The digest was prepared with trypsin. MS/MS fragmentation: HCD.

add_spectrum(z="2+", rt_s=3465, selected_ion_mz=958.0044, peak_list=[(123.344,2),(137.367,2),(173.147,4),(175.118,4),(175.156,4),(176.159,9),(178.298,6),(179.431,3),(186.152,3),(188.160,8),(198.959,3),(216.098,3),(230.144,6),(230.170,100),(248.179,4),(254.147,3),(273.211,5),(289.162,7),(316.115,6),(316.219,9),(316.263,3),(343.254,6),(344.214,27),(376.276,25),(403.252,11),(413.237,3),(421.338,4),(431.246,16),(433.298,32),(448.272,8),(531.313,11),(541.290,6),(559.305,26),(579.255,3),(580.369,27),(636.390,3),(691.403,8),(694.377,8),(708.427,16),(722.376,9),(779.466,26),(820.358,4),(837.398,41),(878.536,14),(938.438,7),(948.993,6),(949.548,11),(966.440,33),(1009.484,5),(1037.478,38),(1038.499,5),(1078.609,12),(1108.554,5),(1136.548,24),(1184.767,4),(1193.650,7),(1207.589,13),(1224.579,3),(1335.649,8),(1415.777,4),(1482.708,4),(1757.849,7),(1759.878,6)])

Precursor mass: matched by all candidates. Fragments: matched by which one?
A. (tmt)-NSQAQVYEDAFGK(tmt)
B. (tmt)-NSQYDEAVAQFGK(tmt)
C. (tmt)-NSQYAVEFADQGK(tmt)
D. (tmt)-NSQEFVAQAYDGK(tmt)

(tmt)-NSQYDEAVAQFGK(tmt), listed as B.

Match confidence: firm
Assigned peaks: tag ion = 230.17; b5 = 837.40; b7 = 1037.48; b6 = 966.44; y2 = 433.30; y3 = 580.37; b1 = 344.21; y5 = 779.47; b3 = 559.31; y1 = 376.28; b8 = 1136.55; y4 = 708.43; b2 = 431.25; y6 = 878.54; b9 = 1207.59; y8 = 1078.61; a3 = 531.31; a2 = 403.25; a1 = 316.22; b4 = 722.38; b10 = 1335.65; a4 = 694.38; y4-NH3 = 691.40; y9 = 1193.65; b3-H2O = 541.29; int(DEA) = 316.12; prec-H2O 2+ = 948.99; a7 = 1009.48; a8 = 1108.55; b11 = 1482.71; b5-NH3 = 820.36; b2-H2O = 413.24; int(SQ) = 216.10